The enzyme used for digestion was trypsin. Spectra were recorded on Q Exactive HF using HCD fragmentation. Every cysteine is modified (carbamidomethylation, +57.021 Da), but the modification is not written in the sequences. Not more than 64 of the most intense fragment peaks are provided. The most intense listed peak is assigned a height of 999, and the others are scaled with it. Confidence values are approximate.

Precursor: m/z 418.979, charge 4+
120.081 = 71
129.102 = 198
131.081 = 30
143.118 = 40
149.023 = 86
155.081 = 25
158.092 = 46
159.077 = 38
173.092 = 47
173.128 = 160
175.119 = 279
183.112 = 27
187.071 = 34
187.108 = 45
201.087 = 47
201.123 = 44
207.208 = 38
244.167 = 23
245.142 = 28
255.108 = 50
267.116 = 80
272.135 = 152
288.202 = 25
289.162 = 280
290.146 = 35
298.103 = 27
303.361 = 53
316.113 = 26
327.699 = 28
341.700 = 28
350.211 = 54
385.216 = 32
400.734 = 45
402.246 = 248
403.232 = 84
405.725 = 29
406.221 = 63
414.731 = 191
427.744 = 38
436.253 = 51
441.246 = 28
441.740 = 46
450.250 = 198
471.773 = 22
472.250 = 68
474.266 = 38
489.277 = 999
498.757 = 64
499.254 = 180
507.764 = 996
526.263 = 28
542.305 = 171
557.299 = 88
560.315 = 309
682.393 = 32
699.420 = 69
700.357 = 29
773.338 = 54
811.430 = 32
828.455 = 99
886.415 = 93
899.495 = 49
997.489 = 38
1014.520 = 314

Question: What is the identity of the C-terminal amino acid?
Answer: Arginine, symbol R.

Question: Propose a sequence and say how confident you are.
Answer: {"KLRETAEADVASLNR": "secure, 99%"}

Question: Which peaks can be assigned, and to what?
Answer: 175.119 -> y1; 289.162 -> y2; 402.246 -> y3; 489.277 -> y4; 245.142 -> y4++; 560.315 -> y5; 699.420 -> b6; 350.211 -> b6++; 828.455 -> b7; 414.731 -> b7++; 899.495 -> b8; 450.250 -> b8++; 1014.520 -> b9; 507.764 -> b9++; 557.299 -> b10++; 158.092 -> y1-NH3; 272.135 -> y2-NH3; 385.216 -> y3-NH3; 472.250 -> y4-NH3; 542.305 -> y5-H2O; 682.393 -> b6-NH3; 341.700 -> b6-NH3++; 811.430 -> b7-NH3; 405.725 -> b7-H2O++; 406.221 -> b7-NH3++; 441.246 -> b8-H2O++; 441.740 -> b8-NH3++; 997.489 -> b9-NH3; 498.757 -> b9-H2O++; 499.254 -> b9-NH3++; 131.081 -> AS-CO internal; 155.081 -> TA-H2O internal; 159.077 -> AS internal; 173.092 -> TA internal; 173.128 -> SL-CO internal; 183.112 -> SL-H2O internal; 187.071 -> AD internal; 201.087 -> AE internal; 201.123 -> SL internal; 298.103 -> EAD-H2O internal; 316.113 -> EAD internal